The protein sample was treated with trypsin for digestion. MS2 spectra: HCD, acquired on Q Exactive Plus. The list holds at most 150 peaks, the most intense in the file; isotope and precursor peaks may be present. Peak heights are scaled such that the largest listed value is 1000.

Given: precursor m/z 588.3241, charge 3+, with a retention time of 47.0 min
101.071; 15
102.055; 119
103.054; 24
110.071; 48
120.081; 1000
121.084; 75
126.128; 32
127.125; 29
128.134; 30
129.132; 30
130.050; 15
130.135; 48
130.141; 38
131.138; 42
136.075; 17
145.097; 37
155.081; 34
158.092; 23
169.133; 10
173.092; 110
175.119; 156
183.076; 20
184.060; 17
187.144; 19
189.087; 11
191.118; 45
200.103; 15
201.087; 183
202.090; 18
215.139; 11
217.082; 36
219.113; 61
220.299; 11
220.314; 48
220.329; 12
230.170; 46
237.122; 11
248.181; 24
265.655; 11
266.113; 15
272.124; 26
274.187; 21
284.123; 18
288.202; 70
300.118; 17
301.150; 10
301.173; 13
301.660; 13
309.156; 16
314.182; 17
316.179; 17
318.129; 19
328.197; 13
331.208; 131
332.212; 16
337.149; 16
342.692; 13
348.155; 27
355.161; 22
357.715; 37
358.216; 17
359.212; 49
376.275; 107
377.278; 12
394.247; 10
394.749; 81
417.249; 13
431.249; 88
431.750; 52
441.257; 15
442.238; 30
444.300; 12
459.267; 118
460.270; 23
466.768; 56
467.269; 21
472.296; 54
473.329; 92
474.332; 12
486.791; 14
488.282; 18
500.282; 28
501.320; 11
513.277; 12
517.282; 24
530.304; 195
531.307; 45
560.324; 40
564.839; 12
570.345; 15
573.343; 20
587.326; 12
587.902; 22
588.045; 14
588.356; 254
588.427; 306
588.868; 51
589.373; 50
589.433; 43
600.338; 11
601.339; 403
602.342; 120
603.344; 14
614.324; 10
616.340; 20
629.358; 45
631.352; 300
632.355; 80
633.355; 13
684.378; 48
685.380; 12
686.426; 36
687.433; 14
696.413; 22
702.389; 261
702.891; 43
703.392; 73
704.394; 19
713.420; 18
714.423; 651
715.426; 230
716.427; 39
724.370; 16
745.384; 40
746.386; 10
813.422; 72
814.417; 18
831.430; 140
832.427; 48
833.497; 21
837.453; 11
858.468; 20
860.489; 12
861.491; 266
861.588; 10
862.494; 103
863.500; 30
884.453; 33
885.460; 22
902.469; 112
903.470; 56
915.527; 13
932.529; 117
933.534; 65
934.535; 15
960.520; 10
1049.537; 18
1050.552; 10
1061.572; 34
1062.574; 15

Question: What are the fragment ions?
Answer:
* 175.119 = y1 +R
* 274.187 = y2 +V
* 331.208 = y3 +G
* 459.267 = y4 +Q
* 530.304 = y5 +A
* 265.655 = y5^2
* 631.352 = y6 +T
* 316.179 = y6^2
* 702.389 = y7 +A
* 831.430 = y8 +E
* 902.469 = y9 +A
* 1049.537 = y10 +F
* 359.212 = b1 +(tmt)-E
* 472.296 = b2 +I
* 601.339 = b3 +E
* 714.423 = b4 +L
* 861.491 = b5 +F
* 932.529 = b6 +A
* 1061.572 = b7 +E
* 158.092 = y1-NH3
* 314.182 = y3-NH3
* 441.257 = y4-H2O
* 442.238 = y4-NH3
* 513.277 = y5-NH3
* 614.324 = y6-NH3
* 684.378 = y7-H2O
* 342.692 = y7-H2O^2
* 813.422 = y8-H2O
* 884.453 = y9-H2O
* 696.413 = b4-H2O
* 444.300 = a2
* 573.343 = a3
* 686.426 = a4
* 833.497 = a5
* 145.097 = AT-CO internal
* 155.081 = AT-H2O internal
* 173.092 = AT internal
* 183.076 = AE-H2O internal
* 191.118 = FA-CO internal
* 200.103 = AQ internal
* 201.087 = AE internal
* 219.113 = FA internal
* 272.124 = AEA internal
* 301.150 = TAQ internal
* 348.155 = FAE internal
* 101.071 = imm(Q)
* 102.055 = imm(E)
* 120.081 = imm(F)
* 230.170 = cleaved tag
* 126.128 = reporter ion
* 127.125 = reporter ion
* 128.134 = reporter ion
* 129.132 = reporter ion
* 130.135 = reporter ion
* 130.141 = reporter ion
* 131.138 = reporter ion
* 121.084 = imm(F) iso1
* 202.090 = AE internal iso1
* 332.212 = y3 iso1
* 460.270 = y4 iso1
* 531.307 = y5 iso1
* 602.342 = b3 iso1
* 603.344 = b3 iso2
* 632.355 = y6 iso1
* 633.355 = y6 iso2
* 685.380 = y7-H2O iso1
* 687.433 = a4 iso1
* 703.392 = y7 iso1
* 704.394 = y7 iso2
* 715.426 = b4 iso1
* 716.427 = b4 iso2
* 832.427 = y8 iso1
* 862.494 = b5 iso1
* 863.500 = b5 iso2
* 885.460 = y9-H2O iso1
* 903.470 = y9 iso1
* 933.534 = b6 iso1
* 934.535 = b6 iso2
* 1062.574 = b7 iso1

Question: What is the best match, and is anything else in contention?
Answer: (tmt)-EIELFAEATAQGVR
Estimated confidence: 99%

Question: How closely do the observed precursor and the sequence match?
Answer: The deviation from the calculated m/z of 588.3227 is +2.3 ppm.